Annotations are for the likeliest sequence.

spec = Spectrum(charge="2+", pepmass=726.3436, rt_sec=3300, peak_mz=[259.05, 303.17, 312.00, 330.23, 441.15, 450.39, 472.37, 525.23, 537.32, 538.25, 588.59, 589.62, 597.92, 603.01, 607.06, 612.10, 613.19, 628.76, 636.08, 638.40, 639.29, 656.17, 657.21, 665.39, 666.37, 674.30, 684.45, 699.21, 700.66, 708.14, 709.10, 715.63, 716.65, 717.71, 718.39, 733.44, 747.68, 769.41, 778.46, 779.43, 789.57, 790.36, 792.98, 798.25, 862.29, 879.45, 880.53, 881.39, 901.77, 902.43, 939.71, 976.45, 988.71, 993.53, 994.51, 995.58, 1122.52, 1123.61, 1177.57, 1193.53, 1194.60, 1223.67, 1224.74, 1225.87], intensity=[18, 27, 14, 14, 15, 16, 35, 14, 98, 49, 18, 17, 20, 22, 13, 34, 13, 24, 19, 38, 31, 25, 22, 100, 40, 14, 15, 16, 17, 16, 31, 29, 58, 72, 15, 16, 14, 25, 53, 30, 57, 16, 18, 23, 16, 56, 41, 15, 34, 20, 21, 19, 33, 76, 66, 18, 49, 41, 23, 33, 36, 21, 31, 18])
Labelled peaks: [(303.17, "y2 +RQ"), (450.39, "y3 +F"), (537.32, "y4 +S"), (665.39, "y5 +Q"), (778.46, "y6 +L"), (879.45, "y7 +T"), (993.53, "y8 +N"), (1122.52, "y9 +E"), (1193.53, "y10 +A"), (259.05, "b2 +EE"), (330.23, "b3 +A"), (674.30, "b6 +ENT"), (441.15, "b4-H2O"), (656.17, "b6-H2O"), (769.41, "b7-H2O"), (717.71, "precursor-H2O 2+"), (666.37, "y5 isotope"), (779.43, "y6 isotope"), (1123.61, "y9 isotope")]
Likeliest peptide: EEAENTLQSFRQ
ID confidence: 99%
Calculated mass: 1450.6688 Da
Matched intensity: 41%
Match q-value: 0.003
Organism: Homo sapiens
Neutral mass: 1450.673 Da
Specificity: one end was not made by the enzyme

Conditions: This one is from Homo sapiens. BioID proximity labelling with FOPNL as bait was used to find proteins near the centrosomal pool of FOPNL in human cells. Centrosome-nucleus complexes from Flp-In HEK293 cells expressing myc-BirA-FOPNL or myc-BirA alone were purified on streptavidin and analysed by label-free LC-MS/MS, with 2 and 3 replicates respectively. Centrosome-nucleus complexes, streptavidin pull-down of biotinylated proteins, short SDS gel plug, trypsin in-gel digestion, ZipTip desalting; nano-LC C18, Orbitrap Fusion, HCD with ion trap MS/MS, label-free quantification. Sample details: strain: HEK293 Flp-In T-REx; material: centrosome-nucleus complexes; extract: streptavidin pull-down (BioID). The digesting enzyme was trypsin. Tandem mass spectra were obtained on Orbitrap Fusion by means of CID fragmentation. Fragment masses are of low resolution, good to about 0.5 m/z.